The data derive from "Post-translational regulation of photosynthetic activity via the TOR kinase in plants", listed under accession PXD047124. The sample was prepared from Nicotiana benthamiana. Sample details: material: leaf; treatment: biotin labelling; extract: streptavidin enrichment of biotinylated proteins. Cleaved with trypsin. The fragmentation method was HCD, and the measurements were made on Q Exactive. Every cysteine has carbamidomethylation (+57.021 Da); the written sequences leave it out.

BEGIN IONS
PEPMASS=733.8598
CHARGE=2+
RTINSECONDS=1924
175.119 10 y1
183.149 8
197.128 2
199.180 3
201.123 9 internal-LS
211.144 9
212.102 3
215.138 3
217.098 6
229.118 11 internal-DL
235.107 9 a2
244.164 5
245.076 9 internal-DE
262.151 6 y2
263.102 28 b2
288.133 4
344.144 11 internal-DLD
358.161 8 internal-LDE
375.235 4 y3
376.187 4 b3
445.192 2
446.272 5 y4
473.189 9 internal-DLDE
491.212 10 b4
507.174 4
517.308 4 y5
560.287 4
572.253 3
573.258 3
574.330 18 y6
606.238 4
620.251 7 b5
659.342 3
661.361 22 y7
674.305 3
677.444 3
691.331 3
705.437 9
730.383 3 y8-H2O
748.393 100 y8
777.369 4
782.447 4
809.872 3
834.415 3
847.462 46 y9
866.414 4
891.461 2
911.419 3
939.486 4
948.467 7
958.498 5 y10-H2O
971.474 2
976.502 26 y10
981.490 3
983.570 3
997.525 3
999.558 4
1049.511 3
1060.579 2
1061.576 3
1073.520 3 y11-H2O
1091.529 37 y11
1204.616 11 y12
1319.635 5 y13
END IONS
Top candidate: FDLDEVSSGAALSR (high)
Modifications: none
Explained intensity: 75%
Backbone bonds with an ion: 13 of 13
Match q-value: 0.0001